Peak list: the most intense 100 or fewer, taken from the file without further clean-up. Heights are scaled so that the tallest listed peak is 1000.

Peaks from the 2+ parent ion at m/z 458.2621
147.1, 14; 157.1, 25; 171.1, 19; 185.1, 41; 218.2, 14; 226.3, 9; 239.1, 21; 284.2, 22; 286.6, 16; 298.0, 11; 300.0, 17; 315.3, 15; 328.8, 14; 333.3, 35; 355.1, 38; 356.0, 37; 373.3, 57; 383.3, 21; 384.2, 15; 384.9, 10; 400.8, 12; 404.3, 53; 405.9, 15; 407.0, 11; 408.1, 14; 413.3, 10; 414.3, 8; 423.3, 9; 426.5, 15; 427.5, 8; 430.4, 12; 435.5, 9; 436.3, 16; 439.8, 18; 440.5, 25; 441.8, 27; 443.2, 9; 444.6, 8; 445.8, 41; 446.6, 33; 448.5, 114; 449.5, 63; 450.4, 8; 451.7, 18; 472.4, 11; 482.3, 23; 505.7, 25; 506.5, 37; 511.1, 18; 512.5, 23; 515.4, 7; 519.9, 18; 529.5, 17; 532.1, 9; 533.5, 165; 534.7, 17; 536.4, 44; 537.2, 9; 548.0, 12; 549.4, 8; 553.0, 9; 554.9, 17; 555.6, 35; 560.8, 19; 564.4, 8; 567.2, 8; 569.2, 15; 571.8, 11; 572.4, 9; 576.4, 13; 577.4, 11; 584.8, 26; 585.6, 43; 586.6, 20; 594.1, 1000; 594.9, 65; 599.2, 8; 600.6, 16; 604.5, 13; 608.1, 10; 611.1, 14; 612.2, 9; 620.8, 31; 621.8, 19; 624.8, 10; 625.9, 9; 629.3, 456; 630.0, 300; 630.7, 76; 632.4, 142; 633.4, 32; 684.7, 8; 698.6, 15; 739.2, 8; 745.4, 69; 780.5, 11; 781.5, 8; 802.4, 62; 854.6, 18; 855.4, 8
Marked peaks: 404.3 -> y4; 533.5 -> y5 +E; 632.4 -> y6 +V; 745.4 -> y7 +L; 373.3 -> y7++; 802.4 -> y8 +G; 284.2 -> b3 +LGL; 383.3 -> b4 +V; 512.5 -> b5 +E; 534.7 -> y5 isotope; 633.4 -> y6 isotope
Leading candidate: LGLVEGEAK
Probability correct: 90%
Elemental formula: C40H70N10O14; Theoretical neutral mass: 914.5073 Da; Precursor mass error: +2.6 ppm; Explained intensity: 16%; Protein: Alpha/beta hydrolase (E0H31_02700, A0A8G2J320); Order not fixed by the main ion series: G6-K9

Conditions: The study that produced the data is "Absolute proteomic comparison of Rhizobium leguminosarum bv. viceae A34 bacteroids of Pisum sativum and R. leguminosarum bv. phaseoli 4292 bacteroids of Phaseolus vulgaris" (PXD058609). Experimental condition: material: root nodule bacteroids. Digestion of the proteins employed trypsin. The fragmentation method was CID, and the measurements were made on LTQ Orbitrap. Low-resolution MS/MS; allow 0.5 m/z on fragment masses.